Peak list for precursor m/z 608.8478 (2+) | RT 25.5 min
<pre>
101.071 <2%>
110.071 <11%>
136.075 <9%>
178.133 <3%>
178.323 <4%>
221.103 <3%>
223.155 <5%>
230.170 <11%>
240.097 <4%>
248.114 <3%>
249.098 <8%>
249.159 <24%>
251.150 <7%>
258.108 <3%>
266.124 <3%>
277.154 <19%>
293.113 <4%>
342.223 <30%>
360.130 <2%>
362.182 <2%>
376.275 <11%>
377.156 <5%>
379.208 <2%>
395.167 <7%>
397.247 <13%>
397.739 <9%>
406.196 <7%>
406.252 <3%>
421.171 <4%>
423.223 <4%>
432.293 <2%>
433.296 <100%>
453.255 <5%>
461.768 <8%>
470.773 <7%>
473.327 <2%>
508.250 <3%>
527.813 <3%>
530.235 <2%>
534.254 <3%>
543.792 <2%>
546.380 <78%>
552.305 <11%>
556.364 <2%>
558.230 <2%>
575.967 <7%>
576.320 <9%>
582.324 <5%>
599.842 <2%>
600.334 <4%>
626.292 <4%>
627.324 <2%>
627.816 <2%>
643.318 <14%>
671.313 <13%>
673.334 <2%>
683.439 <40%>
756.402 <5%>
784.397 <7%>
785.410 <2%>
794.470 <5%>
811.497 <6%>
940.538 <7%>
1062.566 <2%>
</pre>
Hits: {"LYEQHLGK(tmt)": "99%"}
Monoisotopic mass: 1215.6815 Da
Precursor mass error: -0.3 ppm
Intensity explained: 85%
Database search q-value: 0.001
Order not fixed by the main ion series: none
Annotated peaks:
mz,ion
101.071,immonium Q
110.071,immonium H
136.075,immonium Y
223.155,internal-HL-CO
230.170,tag ion
240.097,internal-EQ-H2O
249.159,a2
251.150,internal-HL
258.108,internal-EQ
266.124,internal-QH
277.154,b2
293.113,internal-YE
342.223,y4^2
376.275,y1
377.156,internal-EQH-H2O
379.208,internal-QHL
395.167,internal-EQH
397.739,y5-NH3^2
406.196,b3
406.252,y5^2
421.171,internal-YEQ
433.296,y2
461.768,y6-H2O^2
470.773,y6^2
508.250,internal-EQHL
534.254,b4
543.792,y7-NH3^2
546.380,y3
552.305,y7^2
558.230,internal-YEQH
599.842,precursor-H2O^2
600.334,precursor-NH3^2
643.318,a5
671.313,b5
683.439,y4
756.402,a6
784.397,b6
794.470,y5-NH3
811.497,y5
940.538,y6

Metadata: Sample source (organism): Mus musculus. Recorded for this sample: strain: C57BL/6J; material: quadriceps muscle; extract: TiO2 phosphopeptide enrichment (acetyl-lysine flow-through); sex: female; mixed groups: young, aged, aged + Corylin, pooled reference. Proteins were digested with trypsin. What were the spectra measured on? Orbitrap Fusion Lumos.